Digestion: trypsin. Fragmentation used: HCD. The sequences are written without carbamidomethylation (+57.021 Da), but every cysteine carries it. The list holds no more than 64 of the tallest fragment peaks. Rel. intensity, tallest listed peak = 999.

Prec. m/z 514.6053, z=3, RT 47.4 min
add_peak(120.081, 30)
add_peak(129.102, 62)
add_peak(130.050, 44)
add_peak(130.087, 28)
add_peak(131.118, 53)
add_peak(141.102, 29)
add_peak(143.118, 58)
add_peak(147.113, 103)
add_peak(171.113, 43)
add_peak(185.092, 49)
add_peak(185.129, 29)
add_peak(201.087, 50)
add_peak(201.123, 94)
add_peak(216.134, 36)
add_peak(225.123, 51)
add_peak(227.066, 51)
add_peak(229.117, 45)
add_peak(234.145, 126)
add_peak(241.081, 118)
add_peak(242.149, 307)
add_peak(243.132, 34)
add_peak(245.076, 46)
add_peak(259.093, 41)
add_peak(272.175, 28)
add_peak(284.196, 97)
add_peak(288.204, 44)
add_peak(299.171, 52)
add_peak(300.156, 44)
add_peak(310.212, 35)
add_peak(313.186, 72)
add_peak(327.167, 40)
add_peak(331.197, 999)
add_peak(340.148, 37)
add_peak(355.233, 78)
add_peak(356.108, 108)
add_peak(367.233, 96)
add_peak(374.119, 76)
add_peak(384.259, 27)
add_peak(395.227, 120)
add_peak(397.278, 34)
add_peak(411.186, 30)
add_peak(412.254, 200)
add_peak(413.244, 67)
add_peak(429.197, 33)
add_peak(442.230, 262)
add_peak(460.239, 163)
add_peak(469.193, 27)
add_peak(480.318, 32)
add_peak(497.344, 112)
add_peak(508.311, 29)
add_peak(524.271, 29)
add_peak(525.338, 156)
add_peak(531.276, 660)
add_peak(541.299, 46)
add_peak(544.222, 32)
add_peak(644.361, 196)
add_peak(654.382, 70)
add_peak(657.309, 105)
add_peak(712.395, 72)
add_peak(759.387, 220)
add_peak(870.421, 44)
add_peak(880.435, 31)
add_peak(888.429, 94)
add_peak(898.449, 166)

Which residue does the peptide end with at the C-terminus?
It is lysine (K).

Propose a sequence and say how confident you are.
LQLGIEEDLAEPSK
Assignment confidence: high
Other possibilities: nothing close

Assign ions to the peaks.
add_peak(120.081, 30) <?>
add_peak(129.102, 62) <y1-H2O>
add_peak(130.050, 44) <?>
add_peak(130.087, 28) <y1-NH3>
add_peak(131.118, 53) <?>
add_peak(141.102, 29) <?>
add_peak(143.118, 58) <internal LG-CO>
add_peak(147.113, 103) <y1>
add_peak(171.113, 43) <internal LG>
add_peak(185.092, 49) <internal PS>
add_peak(185.129, 29) <internal LA>
add_peak(201.087, 50) <internal AE>
add_peak(201.123, 94) <internal DL-CO>
add_peak(216.134, 36) <y2-H2O>
add_peak(225.123, 51) <b2-NH3>
add_peak(227.066, 51) <internal ED-H2O>
add_peak(229.117, 45) <internal DL>
add_peak(234.145, 126) <y2>
add_peak(241.081, 118) <internal EE-H2O>
add_peak(242.149, 307) <b2>
add_peak(243.132, 34) <internal IE>
add_peak(245.076, 46) <internal ED>
add_peak(259.093, 41) <internal EE>
add_peak(272.175, 28) <?>
add_peak(284.196, 97) <internal LGI>
add_peak(288.204, 44) <?>
add_peak(299.171, 52) <internal QLG>
add_peak(300.156, 44) <internal GIE>
add_peak(310.212, 35) <?>
add_peak(313.186, 72) <y3-H2O>
add_peak(327.167, 40) <?>
add_peak(331.197, 999) <y3>
add_peak(340.148, 37) <?>
add_peak(355.233, 78) <b3>
add_peak(356.108, 108) <internal EED-H2O>
add_peak(367.233, 96) <?>
add_peak(374.119, 76) <internal EED>
add_peak(384.259, 27) <a4>
add_peak(395.227, 120) <b4-NH3>
add_peak(397.278, 34) <?>
add_peak(411.186, 30) <?>
add_peak(412.254, 200) <b4>
add_peak(413.244, 67) <?>
add_peak(429.197, 33) <internal GIEE>
add_peak(442.230, 262) <y4-H2O>
add_peak(460.239, 163) <y4>
add_peak(469.193, 27) <?>
add_peak(480.318, 32) <?>
add_peak(497.344, 112) <a5>
add_peak(508.311, 29) <b5-NH3>
add_peak(524.271, 29) <?>
add_peak(525.338, 156) <b5>
add_peak(531.276, 660) <y5>
add_peak(541.299, 46) <?>
add_peak(544.222, 32) <?>
add_peak(644.361, 196) <y6>
add_peak(654.382, 70) <b6>
add_peak(657.309, 105) <?>
add_peak(712.395, 72) <?>
add_peak(759.387, 220) <y7>
add_peak(870.421, 44) <y8-H2O>
add_peak(880.435, 31) <b8-H2O>
add_peak(888.429, 94) <y8>
add_peak(898.449, 166) <b8>

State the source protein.
Ubiquitin carboxyl-terminal hydrolase 48 (USP48, Q86UV5), residues 382 to 395.